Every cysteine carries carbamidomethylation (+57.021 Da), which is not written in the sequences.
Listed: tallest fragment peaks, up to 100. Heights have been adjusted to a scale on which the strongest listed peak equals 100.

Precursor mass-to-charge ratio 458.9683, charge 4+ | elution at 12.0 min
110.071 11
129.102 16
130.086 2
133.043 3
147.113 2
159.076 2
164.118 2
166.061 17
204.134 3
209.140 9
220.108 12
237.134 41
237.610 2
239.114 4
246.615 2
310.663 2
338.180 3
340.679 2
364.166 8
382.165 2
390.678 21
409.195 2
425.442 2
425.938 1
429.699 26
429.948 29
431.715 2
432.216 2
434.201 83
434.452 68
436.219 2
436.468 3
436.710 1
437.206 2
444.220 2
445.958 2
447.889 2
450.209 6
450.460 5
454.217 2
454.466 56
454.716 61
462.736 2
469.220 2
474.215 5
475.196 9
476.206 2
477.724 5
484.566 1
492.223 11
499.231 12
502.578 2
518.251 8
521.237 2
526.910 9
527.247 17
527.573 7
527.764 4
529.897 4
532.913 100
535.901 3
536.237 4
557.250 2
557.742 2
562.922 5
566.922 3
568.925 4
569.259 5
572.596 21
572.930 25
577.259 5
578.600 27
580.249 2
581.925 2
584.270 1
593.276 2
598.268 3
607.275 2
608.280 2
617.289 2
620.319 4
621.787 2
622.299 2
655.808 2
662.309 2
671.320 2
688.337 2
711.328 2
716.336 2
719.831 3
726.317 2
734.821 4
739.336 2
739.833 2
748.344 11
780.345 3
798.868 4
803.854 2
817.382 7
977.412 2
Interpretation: VHTGERPFECKQCGK
Match confidence: 0.99
Mods: only the fixed ones | Precursor mass error: -0.9 ppm | Explained intensity: 69% | Bonds covered: 13 of 14 | Precursor neutral mass: 1831.844 Da
Fragment ions:
immonium H	110.071
y(1)-H2O	129.102
y(1)-NH3	130.086
immonium C(cam)	133.043
y(1)	147.113
internal TG	159.076
y(2)	204.134
a(2)	209.140
b(2)	237.134
internal HT	239.114
y(4)^2	246.615
y(5)^2	310.663
b(3)	338.180
b(6)^2	340.679
y(3)	364.166
y(6)-NH3^2	382.165
y(6)^2	390.678
y(14)^4	434.201
y(14)^4 M+1	434.452
y(10)^3	437.206
internal TGER	444.220
b(11)^3	447.889
parent-H2O^4	454.466
parent-NH3^4	454.716
b(8)^2	462.736
y(4)-H2O	474.215
y(4)-NH3	475.196
y(4)	492.223
y(12)^3	499.231
b(9)-H2O^2	518.251
y(13)^3	532.913
b(14)^3	562.922
y(9)^2	577.259
y(14)^3	578.600
b(10)-H2O^2	598.268
b(10)^2	607.275
y(5)	620.319
b(11)^2	671.320
y(11)^2	719.831
y(12)-H2O^2	739.336
y(12)-NH3^2	739.833
y(12)^2	748.344
y(6)	780.345
y(13)^2	798.868

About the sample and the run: Conditions of this sample: run type: standard. Acquired with HCD fragmentation. No biological sample was used; the peptides were synthesised.